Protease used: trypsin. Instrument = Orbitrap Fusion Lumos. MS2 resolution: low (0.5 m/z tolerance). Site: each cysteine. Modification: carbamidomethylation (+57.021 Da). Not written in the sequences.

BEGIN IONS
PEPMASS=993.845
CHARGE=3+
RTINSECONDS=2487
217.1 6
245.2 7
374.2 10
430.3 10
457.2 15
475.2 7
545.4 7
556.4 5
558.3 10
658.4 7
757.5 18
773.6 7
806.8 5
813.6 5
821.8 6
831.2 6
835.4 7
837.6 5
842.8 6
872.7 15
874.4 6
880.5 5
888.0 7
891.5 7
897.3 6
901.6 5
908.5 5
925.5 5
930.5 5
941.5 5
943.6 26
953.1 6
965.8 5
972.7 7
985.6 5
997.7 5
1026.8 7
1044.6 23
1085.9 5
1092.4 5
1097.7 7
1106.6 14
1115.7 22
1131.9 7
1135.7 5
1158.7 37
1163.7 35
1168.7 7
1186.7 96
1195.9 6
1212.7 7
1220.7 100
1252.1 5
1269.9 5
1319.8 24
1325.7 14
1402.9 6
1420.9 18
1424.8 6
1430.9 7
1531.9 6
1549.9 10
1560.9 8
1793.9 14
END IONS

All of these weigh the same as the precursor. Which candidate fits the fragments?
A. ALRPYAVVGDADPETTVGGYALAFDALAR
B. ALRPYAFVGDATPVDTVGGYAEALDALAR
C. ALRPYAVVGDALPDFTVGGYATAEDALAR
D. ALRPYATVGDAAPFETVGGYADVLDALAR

D fits best.

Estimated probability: 0.99
Peak identities:
- y4, 430.3
- y5, 545.4
- y6, 658.4
- y7, 757.5
- y9, 943.6
- y10, 1106.6
- y11, 1163.7
- y12, 1220.7
- y13, 1319.8
- y14, 1420.9
- y15, 1549.9
- y17, 1793.9
- b7, 773.6
- b10, 1044.6
- b11, 1115.7
- b11(2+), 558.3
- b12, 1186.7
- b14, 1430.9
- b16(2+), 831.2
- b17(2+), 880.5
- y9-H2O, 925.5
- b11-H2O, 1097.7
- b12-H2O, 1168.7
- a9, 901.6
- a12, 1158.7
- b8 or y8, 872.7